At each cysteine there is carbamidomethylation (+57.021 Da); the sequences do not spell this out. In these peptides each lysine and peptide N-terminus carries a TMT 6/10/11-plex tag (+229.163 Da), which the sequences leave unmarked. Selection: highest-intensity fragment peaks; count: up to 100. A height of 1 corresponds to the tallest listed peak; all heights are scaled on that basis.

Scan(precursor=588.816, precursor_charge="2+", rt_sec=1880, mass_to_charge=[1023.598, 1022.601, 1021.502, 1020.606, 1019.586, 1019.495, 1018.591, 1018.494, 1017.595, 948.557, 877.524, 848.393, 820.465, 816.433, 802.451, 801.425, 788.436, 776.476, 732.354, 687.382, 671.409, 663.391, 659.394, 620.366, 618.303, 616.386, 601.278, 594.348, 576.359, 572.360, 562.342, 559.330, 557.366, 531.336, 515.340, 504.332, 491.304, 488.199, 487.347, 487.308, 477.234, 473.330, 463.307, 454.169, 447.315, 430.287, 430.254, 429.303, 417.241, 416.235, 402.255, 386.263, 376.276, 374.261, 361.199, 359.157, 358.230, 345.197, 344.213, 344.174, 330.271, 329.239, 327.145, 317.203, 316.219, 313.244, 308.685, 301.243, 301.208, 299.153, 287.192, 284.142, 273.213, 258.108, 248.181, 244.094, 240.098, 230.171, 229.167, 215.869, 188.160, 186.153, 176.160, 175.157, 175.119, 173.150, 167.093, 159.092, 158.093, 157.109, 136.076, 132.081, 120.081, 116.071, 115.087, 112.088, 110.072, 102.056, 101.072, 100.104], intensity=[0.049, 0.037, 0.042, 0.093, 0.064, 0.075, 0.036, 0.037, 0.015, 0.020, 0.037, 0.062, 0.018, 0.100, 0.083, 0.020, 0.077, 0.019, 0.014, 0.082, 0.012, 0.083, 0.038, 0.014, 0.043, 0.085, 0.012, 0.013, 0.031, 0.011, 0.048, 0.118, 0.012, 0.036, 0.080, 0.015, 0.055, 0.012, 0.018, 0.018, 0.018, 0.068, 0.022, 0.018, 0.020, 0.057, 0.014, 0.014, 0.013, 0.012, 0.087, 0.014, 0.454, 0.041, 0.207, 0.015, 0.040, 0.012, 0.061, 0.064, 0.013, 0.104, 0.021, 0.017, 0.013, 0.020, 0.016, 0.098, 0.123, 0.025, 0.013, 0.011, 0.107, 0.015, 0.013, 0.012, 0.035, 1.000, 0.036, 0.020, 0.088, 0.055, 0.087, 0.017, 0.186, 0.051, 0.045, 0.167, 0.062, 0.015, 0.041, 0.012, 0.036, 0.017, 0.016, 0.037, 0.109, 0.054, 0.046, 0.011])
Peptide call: VTEQEWR, 98%
Calculated monoisotopic mass: 1175.6138 Da
Matched intensity: 46%
Protein match: Clathrin light chain B (Cltb, Q6IRU5)
Position in protein: 123-129
Taxon: Mus musculus
Neutral mass: 1175.617 Da
Residues whose order the peaks leave open: none
Ions assigned: 101.07: imm Q, 102.06: imm E, 112.09: imm R-17, 157.11: y1-18, 158.09: y1-17, 159.09: imm W, 175.12: y1, 230.17: cleaved tag, 301.24: a1, 329.24: b1, 344.17: y2-17, 359.16: internal-TEQ, 361.20: y2, 430.29: b2, 488.20: internal-TEQE, 531.34: a3, 559.33: b3, 601.28: y4-17, 618.30: y4, 659.39: a4, 687.38: b4, 788.44: a5, 816.43: b5, 848.39: y6

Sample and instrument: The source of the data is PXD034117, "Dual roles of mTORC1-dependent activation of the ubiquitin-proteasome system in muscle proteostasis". The sample comes from Mus musculus. Sample conditions: material: skeletal muscle. For digestion, trypsin was used. Mass spectrometer: Q Exactive HF.